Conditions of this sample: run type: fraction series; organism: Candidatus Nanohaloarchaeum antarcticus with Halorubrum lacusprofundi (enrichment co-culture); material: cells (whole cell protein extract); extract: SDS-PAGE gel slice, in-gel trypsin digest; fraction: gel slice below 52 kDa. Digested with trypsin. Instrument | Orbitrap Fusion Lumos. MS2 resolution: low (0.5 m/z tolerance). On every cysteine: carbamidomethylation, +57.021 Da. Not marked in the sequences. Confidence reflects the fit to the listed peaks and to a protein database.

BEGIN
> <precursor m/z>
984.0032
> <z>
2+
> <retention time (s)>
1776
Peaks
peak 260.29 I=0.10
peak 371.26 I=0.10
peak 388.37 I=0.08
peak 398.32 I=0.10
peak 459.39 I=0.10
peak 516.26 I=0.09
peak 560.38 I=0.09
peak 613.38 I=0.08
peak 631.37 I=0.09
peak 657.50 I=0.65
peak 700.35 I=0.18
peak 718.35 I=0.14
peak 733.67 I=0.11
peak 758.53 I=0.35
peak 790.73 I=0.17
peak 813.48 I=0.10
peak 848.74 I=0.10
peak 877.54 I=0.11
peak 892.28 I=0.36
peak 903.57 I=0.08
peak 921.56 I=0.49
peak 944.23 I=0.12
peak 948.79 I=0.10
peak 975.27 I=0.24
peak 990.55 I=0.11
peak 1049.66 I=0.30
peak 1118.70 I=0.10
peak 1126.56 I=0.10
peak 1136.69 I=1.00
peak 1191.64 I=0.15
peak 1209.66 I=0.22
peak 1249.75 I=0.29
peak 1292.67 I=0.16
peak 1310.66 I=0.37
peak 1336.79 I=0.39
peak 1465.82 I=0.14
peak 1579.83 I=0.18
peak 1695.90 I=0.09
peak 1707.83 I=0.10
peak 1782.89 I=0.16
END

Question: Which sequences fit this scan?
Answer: ALSDDESISKYTPTAQLK
P(correct): 99%

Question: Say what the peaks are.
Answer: {"1136.69": "y10", "657.50": "y6", "921.56": "y8", "1336.79": "y12", "1310.66": "b12", "892.28": "y16²⁺", "758.53": "y7", "1049.66": "y9", "1249.75": "y11", "975.27": "precursor-H2O²⁺", "1209.66": "b11", "700.35": "b7-H2O", "1579.83": "b15", "790.73": "b15²⁺ or y14²⁺", "1782.89": "y16", "1292.67": "b12-H2O", "1191.64": "b11-H2O", "718.35": "b7", "1465.82": "y13", "733.67": "y13²⁺", "459.39": "y4", "948.79": "y17²⁺", "260.29": "y2", "813.48": "b8-H2O", "1707.83": "b16", "1118.70": "y10-H2O", "371.26": "y3-NH3", "848.74": "y15²⁺", "560.38": "y5", "1695.90": "y15", "631.37": "b6", "903.57": "y8-H2O", "613.38": "b6-H2O", "388.37": "y3"}

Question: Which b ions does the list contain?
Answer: b6, b7, b11, b12, b15 and b16.

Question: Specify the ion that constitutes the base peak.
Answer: The peak at m/z 1136.69 comes from y10, that is, the last 10 residues (SKYTPTAQLK), charge 1+.